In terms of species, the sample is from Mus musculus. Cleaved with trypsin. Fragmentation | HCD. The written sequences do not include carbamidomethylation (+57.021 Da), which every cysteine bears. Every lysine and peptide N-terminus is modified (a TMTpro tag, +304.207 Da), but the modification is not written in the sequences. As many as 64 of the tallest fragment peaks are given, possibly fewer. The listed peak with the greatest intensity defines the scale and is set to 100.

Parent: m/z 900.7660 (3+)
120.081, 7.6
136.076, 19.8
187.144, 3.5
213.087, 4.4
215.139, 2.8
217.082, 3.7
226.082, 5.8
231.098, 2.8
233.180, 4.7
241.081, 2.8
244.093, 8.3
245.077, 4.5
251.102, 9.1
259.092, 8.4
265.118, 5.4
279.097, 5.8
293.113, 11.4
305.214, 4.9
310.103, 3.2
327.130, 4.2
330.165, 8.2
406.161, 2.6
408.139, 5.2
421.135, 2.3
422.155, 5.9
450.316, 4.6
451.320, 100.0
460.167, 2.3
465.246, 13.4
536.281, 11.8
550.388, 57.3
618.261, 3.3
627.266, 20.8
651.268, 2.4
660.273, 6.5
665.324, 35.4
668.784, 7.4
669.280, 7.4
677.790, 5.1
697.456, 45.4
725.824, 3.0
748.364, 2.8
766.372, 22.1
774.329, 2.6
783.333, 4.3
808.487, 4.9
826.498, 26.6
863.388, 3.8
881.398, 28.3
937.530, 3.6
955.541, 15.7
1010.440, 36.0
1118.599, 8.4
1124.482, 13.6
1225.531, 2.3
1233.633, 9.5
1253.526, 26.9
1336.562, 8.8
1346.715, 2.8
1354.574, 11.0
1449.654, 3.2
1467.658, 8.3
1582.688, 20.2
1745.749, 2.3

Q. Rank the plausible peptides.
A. CAETDENETLDYEEFVK 99%

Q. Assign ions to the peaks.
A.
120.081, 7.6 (immonium F)
136.076, 19.8 (immonium Y)
187.144, 3.5 (int. TL-CO)
213.087, 4.4 (int. ET-H2O)
215.139, 2.8 (int. TL)
217.082, 3.7 (int. TD)
226.082, 5.8 (int. EN-H2O)
231.098, 2.8 (int. ET)
233.180, 4.7 (unassigned)
241.081, 2.8 (int. EE-H2O)
244.093, 8.3 (int. EN)
245.077, 4.5 (int. DE)
251.102, 9.1 (int. DY-CO)
259.092, 8.4 (int. EE)
265.118, 5.4 (int. YE-CO)
279.097, 5.8 (int. DY)
293.113, 11.4 (int. YE)
305.214, 4.9 (intact tag)
310.103, 3.2 (unassigned)
327.130, 4.2 (unassigned)
330.165, 8.2 (int. TLD)
406.161, 2.6 (int. EEF)
408.139, 5.2 (int. DYE)
421.135, 2.3 (unassigned)
422.155, 5.9 (int. YEE)
450.316, 4.6 (unassigned)
451.320, 100.0 (y1)
460.167, 2.3 (int. TDEN)
465.246, 13.4 (b1)
536.281, 11.8 (b2)
550.388, 57.3 (y2)
618.261, 3.3 (unassigned)
627.266, 20.8 (unassigned)
651.268, 2.4 (unassigned)
660.273, 6.5 (unassigned)
665.324, 35.4 (b3)
668.784, 7.4 (unassigned)
669.280, 7.4 (unassigned)
677.790, 5.1 (unassigned)
697.456, 45.4 (y3)
725.824, 3.0 (unassigned)
748.364, 2.8 (b4-H2O)
766.372, 22.1 (b4)
774.329, 2.6 (unassigned)
783.333, 4.3 (unassigned)
808.487, 4.9 (y4-H2O)
826.498, 26.6 (y4)
863.388, 3.8 (b5-H2O)
881.398, 28.3 (b5)
937.530, 3.6 (y5-H2O)
955.541, 15.7 (y5)
1010.440, 36.0 (b6)
1118.599, 8.4 (y6)
1124.482, 13.6 (b7)
1225.531, 2.3 (a8)
1233.633, 9.5 (y7)
1253.526, 26.9 (b8)
1336.562, 8.8 (b9-H2O)
1346.715, 2.8 (y8)
1354.574, 11.0 (b9)
1449.654, 3.2 (b10-H2O)
1467.658, 8.3 (b10)
1582.688, 20.2 (b11)
1745.749, 2.3 (b12)